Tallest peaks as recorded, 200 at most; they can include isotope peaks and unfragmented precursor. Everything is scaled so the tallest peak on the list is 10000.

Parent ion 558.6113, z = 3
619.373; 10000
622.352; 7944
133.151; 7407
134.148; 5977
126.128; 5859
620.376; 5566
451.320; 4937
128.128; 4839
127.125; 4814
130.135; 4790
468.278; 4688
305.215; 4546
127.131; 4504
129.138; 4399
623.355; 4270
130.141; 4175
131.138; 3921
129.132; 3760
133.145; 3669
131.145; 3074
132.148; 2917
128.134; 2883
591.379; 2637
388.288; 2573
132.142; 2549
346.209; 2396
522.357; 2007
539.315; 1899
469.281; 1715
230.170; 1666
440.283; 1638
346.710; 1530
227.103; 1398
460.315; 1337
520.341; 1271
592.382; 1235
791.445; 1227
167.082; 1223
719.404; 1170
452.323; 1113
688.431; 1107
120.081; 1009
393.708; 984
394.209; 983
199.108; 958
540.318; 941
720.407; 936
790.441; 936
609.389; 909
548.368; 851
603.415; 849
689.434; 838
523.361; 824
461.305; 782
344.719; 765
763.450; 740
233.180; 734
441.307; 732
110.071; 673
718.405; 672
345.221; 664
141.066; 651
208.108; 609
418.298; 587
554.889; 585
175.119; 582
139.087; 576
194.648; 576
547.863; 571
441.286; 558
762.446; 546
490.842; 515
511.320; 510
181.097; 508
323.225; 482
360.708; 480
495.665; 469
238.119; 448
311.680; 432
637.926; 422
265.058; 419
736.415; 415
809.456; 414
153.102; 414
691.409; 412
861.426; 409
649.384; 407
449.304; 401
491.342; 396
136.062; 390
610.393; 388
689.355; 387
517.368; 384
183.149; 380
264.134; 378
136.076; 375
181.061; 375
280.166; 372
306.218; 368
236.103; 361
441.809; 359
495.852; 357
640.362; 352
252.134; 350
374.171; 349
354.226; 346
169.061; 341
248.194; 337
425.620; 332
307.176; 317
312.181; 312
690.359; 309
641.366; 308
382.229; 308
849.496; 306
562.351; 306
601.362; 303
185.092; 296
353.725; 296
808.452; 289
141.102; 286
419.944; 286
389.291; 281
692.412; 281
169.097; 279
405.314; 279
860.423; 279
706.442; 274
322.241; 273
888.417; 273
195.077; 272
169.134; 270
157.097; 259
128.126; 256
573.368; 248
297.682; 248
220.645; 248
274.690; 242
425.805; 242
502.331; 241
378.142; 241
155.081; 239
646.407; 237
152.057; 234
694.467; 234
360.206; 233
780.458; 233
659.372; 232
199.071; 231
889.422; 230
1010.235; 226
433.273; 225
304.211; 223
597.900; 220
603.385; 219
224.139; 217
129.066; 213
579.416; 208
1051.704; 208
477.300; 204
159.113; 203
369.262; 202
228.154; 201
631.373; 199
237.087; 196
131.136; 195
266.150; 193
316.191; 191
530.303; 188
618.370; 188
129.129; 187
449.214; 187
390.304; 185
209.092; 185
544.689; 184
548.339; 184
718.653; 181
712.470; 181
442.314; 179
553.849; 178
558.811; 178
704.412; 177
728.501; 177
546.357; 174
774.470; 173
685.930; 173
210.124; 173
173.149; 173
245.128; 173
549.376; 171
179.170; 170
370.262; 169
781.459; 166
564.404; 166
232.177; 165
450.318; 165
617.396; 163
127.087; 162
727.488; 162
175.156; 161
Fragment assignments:
126.128: reporter ion
127.125: reporter ion
127.131: reporter ion
128.126: reporter ion
128.128: reporter ion
128.134: reporter ion
129.129: reporter ion
129.132: reporter ion
129.138: reporter ion
130.135: reporter ion
130.141: reporter ion
131.136: reporter ion
131.138: reporter ion
131.145: reporter ion
132.142: reporter ion
132.148: reporter ion
133.145: reporter ion
133.151: reporter ion
134.148: reporter ion
136.076: Y immonium
266.150: internal PAP
305.215: intact tag
306.218: intact tag isotope
344.719: y4-H3PO4(2+)
345.221: y4-H3PO4(2+) isotope
393.708: y4(2+)
394.209: y4(2+) isotope
440.283: a1
441.286: a1 isotope
451.320: y1
452.323: y1 isotope
468.278: b1
469.281: b1 isotope
511.320: a2
522.357: y2
523.361: y2 isotope
539.315: b2
540.318: b2 isotope
591.379: y3-H3PO4
592.382: y3-H3PO4 isotope
622.352: b3-H3PO4
623.355: b3-H3PO4 isotope
688.431: y4-H3PO4
689.355: y3
689.434: y4-H3PO4 isotope
690.359: y3 isotope
719.404: b4-H3PO4
720.407: b4-H3PO4 isotope
790.441: b5-H3PO4
860.423: a5
888.417: b5
889.422: b5 isotope
Sequence: (+304.21)-YAT(+79.97)PAPS(+79.97)AK(+304.21) 99%
Molecular formula: C57[13C]14H116N12[15N]4O25P2 | Precursor mass error: -0.2 ppm | Bonds covered: 6 of 8 | Source protein: Dihydropyrimidinase-related protein 1 (CRMP1, Q14194) | Position in protein: 512-520 | Taxon: Homo sapiens | Measured neutral mass: 1672.812 Da

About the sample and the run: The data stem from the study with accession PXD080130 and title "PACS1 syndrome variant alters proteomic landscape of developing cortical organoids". The sample is from Homo sapiens. The sample: material: cortical organoids. Protein cleavage by trypsin. Instrument: Orbitrap Fusion Lumos, HCD.